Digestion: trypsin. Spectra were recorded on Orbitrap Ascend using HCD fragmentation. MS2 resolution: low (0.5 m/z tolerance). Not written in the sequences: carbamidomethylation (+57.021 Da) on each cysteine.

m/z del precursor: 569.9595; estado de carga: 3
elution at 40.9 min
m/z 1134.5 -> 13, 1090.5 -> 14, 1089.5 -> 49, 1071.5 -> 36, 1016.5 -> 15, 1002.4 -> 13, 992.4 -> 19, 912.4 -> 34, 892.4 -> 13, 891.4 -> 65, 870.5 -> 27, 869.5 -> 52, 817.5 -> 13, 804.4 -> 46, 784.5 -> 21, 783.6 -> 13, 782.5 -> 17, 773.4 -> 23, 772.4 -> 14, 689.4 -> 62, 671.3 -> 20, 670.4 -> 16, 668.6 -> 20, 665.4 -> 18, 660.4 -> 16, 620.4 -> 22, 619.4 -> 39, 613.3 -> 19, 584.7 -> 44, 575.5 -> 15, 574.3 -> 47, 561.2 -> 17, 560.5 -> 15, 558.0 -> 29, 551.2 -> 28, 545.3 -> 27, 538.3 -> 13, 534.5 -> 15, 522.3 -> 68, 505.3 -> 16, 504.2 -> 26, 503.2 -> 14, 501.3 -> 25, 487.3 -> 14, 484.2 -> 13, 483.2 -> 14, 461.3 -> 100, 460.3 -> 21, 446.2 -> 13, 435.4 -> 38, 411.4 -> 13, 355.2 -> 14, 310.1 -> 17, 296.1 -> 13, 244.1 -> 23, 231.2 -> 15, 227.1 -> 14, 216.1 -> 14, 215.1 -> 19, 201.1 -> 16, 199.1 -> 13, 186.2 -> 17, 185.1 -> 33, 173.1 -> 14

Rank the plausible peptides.
K(+8)TVQGPPTSDDIFER(+10), 0.99

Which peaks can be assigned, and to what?
185.1: y1, 461.3: y3, 231.2: y3 2+, 574.3: y4, 689.4: y5, 804.4: y6, 891.4: y7, 446.2: y7 2+, 992.4: y8, 1089.5: y9, 545.3: y9 2+, 522.3: b5, 619.4: b6, 817.5: b8, 1134.5: b11, 671.3: y5-H2O, 501.3: b10-H2O 2+, 575.5: y4 13C, 892.4: y7 13C, 1090.5: y9 13C

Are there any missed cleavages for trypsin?
No site was missed.

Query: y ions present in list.
y1, y3, y4, y5, y6, y7, y8 and y9.